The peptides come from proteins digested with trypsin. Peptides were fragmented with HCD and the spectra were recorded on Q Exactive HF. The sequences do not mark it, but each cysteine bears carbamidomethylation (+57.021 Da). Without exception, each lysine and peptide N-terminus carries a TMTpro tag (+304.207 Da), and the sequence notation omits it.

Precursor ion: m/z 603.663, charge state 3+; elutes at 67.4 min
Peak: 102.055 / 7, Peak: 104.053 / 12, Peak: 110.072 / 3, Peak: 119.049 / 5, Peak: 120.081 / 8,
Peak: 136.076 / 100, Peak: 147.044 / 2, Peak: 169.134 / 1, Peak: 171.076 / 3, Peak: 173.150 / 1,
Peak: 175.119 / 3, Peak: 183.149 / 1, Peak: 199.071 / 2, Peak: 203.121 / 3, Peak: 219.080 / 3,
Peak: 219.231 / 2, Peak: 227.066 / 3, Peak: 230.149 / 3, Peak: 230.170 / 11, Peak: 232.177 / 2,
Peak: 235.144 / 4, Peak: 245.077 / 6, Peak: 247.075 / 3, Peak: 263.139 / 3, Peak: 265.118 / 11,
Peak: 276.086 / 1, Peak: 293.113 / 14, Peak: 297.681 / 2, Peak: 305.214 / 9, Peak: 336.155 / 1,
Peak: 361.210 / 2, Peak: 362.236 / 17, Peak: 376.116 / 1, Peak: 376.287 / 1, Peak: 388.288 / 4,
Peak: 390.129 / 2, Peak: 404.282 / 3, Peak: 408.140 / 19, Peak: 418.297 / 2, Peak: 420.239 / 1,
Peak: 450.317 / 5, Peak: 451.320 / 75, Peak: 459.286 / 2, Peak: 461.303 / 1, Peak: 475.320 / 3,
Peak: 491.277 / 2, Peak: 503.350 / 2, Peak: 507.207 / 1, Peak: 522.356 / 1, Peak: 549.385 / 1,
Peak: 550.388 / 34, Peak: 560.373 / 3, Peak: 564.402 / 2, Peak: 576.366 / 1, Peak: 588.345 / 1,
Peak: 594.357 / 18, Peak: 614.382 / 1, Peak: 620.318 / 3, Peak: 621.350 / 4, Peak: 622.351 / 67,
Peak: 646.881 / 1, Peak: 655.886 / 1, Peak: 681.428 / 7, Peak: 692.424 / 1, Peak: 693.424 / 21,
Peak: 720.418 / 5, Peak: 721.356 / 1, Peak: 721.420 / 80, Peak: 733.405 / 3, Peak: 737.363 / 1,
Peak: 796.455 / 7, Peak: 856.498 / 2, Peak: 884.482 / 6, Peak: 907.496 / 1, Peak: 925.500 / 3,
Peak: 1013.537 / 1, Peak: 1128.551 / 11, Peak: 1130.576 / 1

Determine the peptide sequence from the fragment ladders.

The 3+ precursor ion, m/z 603.663, has neutral mass 1807.967 Da.

y-ion ladder, read starting at the C-terminus, from H2O plus a proton (19.018):
y1 451.320: +432.302 = K(+304.21)
y2 550.388: +99.068 = V
y3 681.428: +131.040 = M
y4 796.455: +115.027 = D
y5 925.500: +129.045 = E
MH+ - last y ion: 883.47 = a gap that this step does not resolve

b series | from N-terminus | start H+ (1.007):
b1 362.236: +361.229 = G with the terminal +304.21
b2 459.286: +97.050 = P
b3 622.351: +163.065 = Y
b4 721.420: +99.069 = V
b5 884.482: +163.062 = Y
b7 1128.551: +244.069 = a gap that could be D + E, or M(+15.99) + P
Delta mass, final b ion to full peptide (MH+ minus water): 662.41 = a gap that this step does not resolve

The peptide that matches is GPYVYEDMVK, with a calculated mass of 1807.968 Da.

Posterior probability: 0.99
Interpreted peaks: 136.076 imm Y | 721.420 b4 | 451.320 y1 | 622.351 b3 | 550.388 y2 | 693.424 a4 | 408.140 internal YED | 594.357 a3 | 362.236 b1 | 293.113 internal YE | 104.053 imm M | 1128.551 b7 | 265.118 internal YE-CO | 305.214 intact tag | 796.455 y4 | 102.055 imm E | 681.428 y3 | 884.482 b5 | 245.077 internal ED | 235.144 internal YV-CO | 219.080 internal DM-CO | 227.066 internal ED-H2O | 247.075 internal DM | 263.139 internal YV | 925.500 y5 | 390.129 internal YED-H2O | 459.286 b2 | 376.116 internal EDM | 507.207 internal VYED